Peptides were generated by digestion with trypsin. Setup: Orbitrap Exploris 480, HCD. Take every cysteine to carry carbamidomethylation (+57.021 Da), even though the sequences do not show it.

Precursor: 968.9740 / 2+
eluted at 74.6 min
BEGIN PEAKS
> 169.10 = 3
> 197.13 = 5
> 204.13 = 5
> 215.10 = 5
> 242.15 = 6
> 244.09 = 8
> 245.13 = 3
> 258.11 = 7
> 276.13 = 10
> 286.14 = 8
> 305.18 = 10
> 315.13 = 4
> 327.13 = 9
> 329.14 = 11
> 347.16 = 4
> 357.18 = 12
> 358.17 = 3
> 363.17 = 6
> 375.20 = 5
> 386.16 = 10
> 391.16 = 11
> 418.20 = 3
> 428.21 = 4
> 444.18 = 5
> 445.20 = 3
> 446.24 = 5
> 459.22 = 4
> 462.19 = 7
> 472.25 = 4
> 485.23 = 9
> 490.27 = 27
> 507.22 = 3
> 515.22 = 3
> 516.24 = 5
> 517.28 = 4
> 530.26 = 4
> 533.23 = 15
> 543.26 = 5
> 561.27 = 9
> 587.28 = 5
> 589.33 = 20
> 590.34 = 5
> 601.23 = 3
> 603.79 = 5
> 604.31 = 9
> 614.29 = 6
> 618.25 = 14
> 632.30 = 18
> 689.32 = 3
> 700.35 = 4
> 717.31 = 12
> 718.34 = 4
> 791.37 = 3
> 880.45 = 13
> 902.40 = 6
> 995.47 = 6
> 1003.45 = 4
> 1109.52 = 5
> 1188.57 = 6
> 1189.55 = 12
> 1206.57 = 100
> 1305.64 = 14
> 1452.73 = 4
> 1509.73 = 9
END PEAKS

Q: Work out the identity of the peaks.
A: y2 204.13 | y3 305.18 | y5 490.27 | y6 589.33 | y8 880.45 | y9 995.47 | y10 1109.52 | y11 1206.57 | y11^2 603.79 | y12 1305.64 | y14 1509.73 | b3 242.15 | b4 357.18 | b5 428.21 | b6 485.23 | b7 632.30 | y11-H2O 1188.57 | y11-NH3 1189.55 | b7-H2O 614.29 | a7 604.31 | internal VP 197.13 | internal VD 215.10 | internal DAG 244.09 | internal AGF 276.13 | internal AVD 286.14 | internal PND 327.13 | internal AGFV 375.20 | internal DAGF 391.16 | internal PNDYQ 618.25

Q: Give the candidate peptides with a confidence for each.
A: AAVDAGFVPNDYQVGQTGK (confident, 99%)

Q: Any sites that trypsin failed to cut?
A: Count: 0.

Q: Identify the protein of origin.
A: Electron transfer flavoprotein subunit alpha (etfA, Q1LQF2), residues 230 to 248.